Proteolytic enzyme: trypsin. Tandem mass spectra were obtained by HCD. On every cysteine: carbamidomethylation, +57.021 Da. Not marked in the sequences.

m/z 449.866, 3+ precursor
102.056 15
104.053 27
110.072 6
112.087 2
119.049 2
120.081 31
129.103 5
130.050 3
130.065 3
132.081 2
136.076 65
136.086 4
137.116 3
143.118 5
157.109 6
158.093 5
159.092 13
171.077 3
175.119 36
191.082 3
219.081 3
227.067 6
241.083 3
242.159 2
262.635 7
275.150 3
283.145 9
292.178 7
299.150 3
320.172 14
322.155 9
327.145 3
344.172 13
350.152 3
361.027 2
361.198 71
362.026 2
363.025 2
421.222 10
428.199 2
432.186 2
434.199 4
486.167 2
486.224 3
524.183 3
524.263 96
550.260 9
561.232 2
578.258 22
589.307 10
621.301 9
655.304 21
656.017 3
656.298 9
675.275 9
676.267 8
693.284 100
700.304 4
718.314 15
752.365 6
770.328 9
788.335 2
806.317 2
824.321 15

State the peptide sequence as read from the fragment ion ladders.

The precursor, m/z 449.866 with charge state 3+, has neutral mass 1346.576 Da.

Series: y; read from: C-terminus; start: water plus a proton (19.018):
y1 175.119: +156.101 = R
y2 361.198: +186.079 = W
y3 524.263: +163.065 = Y
y4 655.304: +131.041 = M
y5 770.328: +115.024 = D
The whole peptide (MH+) lies 577.26 above the last y ion, matching a stretch of undetermined residues

Series: b; read from: N-terminus; start: a proton (1.007):
b2 320.172: +319.165 = a gap that may be R + Y (this step gives no order)
b4 578.258: +258.086 = a mass that would fit E + E
b5 693.284: +115.026 = D
b6 824.321: +131.037 = M
From: last b ion; to: whole peptide (MH+ - H2O); difference: 505.25 = a stretch of undetermined residues

Result: (319.165 Da)(258.086 Da)DMYWR, incomplete where a mass is shown.

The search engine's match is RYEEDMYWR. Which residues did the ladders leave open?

319.165: RY, 319.164 by calculation
258.086: EE, 258.085 by calculation
Whole peptide: calculated 1346.571 Da, measured 1346.576.

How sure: almost certain
Matched peaks:
175.119  y1
361.198  y2
524.263  y3
262.635  y3^2
655.304  y4
770.328  y5
320.172  b2
578.258  b4
693.284  b5
824.321  b6
157.109  y1-18
158.093  y1-17
344.172  y2-17
432.186  b3-17
561.232  b4-17
675.275  b5-18
806.317  b6-18
292.178  a2
421.222  a3
550.260  a4
322.155  int(YW-28)
350.152  int(YW)
102.056  immonium E
104.053  immonium M
112.087  immonium R-17
136.076  immonium Y
159.092  immonium W